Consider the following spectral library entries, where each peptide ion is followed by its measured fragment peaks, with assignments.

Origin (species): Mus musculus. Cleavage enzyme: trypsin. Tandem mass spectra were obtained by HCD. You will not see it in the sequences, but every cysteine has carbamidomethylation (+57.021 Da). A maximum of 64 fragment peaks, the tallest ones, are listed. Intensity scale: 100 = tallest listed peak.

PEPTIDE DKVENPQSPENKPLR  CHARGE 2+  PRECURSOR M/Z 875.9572
129.102 13
147.616 5
159.031 4
175.119 13 y1
207.113 5
218.314 5
226.118 12 b2-H2O
244.131 16 b2
272.171 8
325.189 12 b3-H2O
343.200 18 b3
373.175 5
385.258 20 y3
387.583 5
395.198 6
411.084 5
472.246 23 b4
541.262 9
564.212 7
569.261 19 b5-NH3
583.317 12 y10²⁺
583.826 11
586.287 21 b5
627.396 9 y5
628.207 15
640.343 7 y11²⁺
640.849 8 y11²⁺ 13C
754.397 7 y13²⁺
770.449 7
801.379 6
811.387 8 b7
818.445 14 y14²⁺
830.428 13
844.431 15
844.922 11
853.486 36 y7
858.428 31
866.956 13 p-H2O²⁺
867.447 40 p-NH3²⁺
899.453 6
923.578 24
940.523 21 y8
977.491 8
1124.637 15
1148.603 6 y10-NH3
1165.631 100 y10
1167.669 7
1279.674 28 y11
1280.693 14
1408.720 19 y12
Probability correct: 99%

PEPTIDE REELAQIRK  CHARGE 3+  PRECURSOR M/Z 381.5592
84.045 12 imm. E-H2O
84.081 23 imm. K-NH3
86.097 56 imm. L/I
101.071 8 imm. Q
102.055 8 imm. E
110.072 37
112.087 8 imm. R-NH3
114.066 11
115.087 4
116.071 6
120.081 25
129.102 33 y1-H2O
130.087 17 y1-NH3
136.076 75
143.118 34
147.113 35 y1
156.077 5
158.092 6
159.113 6
166.061 13
167.093 11
171.113 6
173.128 9
175.119 43
187.144 9
195.088 14
197.128 7
201.124 6
207.112 5
215.990 7
216.017 11
222.088 9
234.144 22
235.120 34
239.114 27
283.144 100
284.135 14
286.150 5 b2
287.657 10
288.202 9
294.117 5
296.172 42
303.214 6 y2
311.139 25
330.184 24
352.645 14
373.155 4
375.235 12
387.197 8 a3
415.193 37 b3
416.307 12
487.299 7
500.278 6
509.315 11
522.304 51
527.330 7 y4-NH3
528.277 25 b4
544.356 20 y4
574.311 9
576.333 5
591.341 10
598.370 4 y5-NH3
599.313 9 b5
615.393 8 y5
Probability correct: 99%

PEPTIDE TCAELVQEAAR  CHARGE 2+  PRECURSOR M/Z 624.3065
101.071 6 imm. Q
110.072 5
119.082 90
129.066 8
129.102 8
133.043 5 imm. C(cam)
136.075 5
143.118 6
145.097 14
147.076 4
147.112 6
171.076 30
171.112 8
175.119 27 y1
201.087 6 internal AE
201.123 6
204.079 6 internal CA-CO
217.353 16
218.060 5
224.102 7
227.048 24
228.133 5 internal VQ
229.092 5
232.074 13 internal CA
234.090 26 a2
240.098 25 internal QE-H2O
242.113 42
246.155 7 y2
258.108 17 internal QE
262.085 77 b2
294.179 5
304.162 4
311.170 5
314.169 6 internal AEL
315.113 6 b3-H2O
317.194 16 y3
333.122 30 b3
339.165 14
361.117 19 internal CAE
403.226 4
414.246 5
434.168 5 a4
444.154 7 b4-H2O
446.235 16 y4
462.164 24 b4
474.201 6 internal CAEL
550.294 8
556.283 5 y5-H2O
557.251 9
574.294 58 y5
575.288 10
621.332 8
673.237 4
673.362 79 y6
708.363 11
786.446 67 y7
822.413 19
848.480 5
862.382 8
893.447 33
915.486 58 y8
968.498 5
986.525 100 y9
992.514 20
Probability correct: 99%